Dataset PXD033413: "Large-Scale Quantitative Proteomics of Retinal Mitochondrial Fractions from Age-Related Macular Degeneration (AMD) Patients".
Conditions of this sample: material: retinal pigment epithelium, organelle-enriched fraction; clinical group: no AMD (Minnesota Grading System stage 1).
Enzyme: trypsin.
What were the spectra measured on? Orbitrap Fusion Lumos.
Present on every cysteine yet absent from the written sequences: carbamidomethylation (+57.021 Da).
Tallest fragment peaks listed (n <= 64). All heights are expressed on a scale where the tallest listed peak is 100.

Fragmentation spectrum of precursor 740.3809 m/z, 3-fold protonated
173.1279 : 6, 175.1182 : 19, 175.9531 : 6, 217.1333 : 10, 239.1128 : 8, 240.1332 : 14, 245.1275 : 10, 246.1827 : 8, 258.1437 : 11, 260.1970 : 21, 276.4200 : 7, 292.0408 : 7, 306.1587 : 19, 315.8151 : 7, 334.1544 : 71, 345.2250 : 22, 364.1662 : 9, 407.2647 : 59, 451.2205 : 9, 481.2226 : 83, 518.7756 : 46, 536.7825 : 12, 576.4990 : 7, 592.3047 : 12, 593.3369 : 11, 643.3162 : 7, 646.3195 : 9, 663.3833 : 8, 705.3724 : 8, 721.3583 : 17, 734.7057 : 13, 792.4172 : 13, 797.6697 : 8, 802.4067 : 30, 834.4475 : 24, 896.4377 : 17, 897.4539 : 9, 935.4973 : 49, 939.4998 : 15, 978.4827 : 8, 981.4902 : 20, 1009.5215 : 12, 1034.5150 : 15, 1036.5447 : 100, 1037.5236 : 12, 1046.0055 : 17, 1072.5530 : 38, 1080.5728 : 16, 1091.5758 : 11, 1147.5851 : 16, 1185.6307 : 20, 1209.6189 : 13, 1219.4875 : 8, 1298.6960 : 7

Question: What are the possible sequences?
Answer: {"KEIEEYELLHTLNFDAVR": 0.99}

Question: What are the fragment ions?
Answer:
175.12 y1
345.23 y3
721.36 y6
834.45 y7
935.50 y8
1072.55 y9
536.78 y9²⁺
1185.63 y10
1298.70 y11
981.49 y16²⁺
1046.01 y17²⁺
258.14 b2
1034.52 b8
1147.59 b9
705.37 y12-H2O²⁺
1037.52 y17-NH3²⁺
240.13 b2-H2O
306.16 b5-H2O²⁺
734.71 precursor-NH3³⁺

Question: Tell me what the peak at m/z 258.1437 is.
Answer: The m/z 258.1437 peak is b2, meaning the first 2 residues (KE), charge 1+.

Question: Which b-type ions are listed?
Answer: b2, b8 and b9.

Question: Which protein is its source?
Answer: Phospholipid-transporting ATPase IG (ATP11C, Q8NB49), residues 530 to 547.